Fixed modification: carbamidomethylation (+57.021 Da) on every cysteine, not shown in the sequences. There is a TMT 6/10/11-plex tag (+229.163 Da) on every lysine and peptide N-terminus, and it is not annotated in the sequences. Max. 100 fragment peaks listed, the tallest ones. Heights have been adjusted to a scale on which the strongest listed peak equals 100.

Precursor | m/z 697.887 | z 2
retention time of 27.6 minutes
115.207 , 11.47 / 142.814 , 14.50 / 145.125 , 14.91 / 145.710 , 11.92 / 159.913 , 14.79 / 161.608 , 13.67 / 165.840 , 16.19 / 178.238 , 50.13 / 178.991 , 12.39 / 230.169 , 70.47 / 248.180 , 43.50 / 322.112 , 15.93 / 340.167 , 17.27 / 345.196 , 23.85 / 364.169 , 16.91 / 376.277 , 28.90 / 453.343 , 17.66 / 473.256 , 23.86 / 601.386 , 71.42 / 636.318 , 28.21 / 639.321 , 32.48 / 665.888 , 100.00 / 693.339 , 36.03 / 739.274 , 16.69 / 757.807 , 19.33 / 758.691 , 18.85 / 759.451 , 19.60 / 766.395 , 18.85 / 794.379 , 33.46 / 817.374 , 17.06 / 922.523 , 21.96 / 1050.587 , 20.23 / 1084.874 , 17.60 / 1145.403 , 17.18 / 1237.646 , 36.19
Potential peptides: {"DGAYGTPQK": "almost certain"}
Modified residues: only the fixed ones; Molecular formula: C56[13C]8H101N13[15N]2O19; Calculated monoisotopic mass: 1393.7607 Da; Explained intensity: 42%; Bond coverage: 6 of 8; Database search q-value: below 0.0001; From protein: Choline transporter-like protein (SLC44A2, A0ABI8AKK3); Species: Felis catus; Observed mass: 1393.759 Da
Interpreted peaks: 601.386 y3, 230.169 whole tag, 693.339 b5, 794.379 b6, 376.277 y1, 636.318 b4, 473.256 b3, 345.196 b1, 922.523 y6, 1050.587 y8, 759.451 y5, 766.395 a6

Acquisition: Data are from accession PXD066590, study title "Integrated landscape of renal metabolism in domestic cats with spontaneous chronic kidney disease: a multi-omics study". Organism(s): Felis catus. Proteolysis: trypsin. Instrument of acquisition: Orbitrap Fusion Lumos.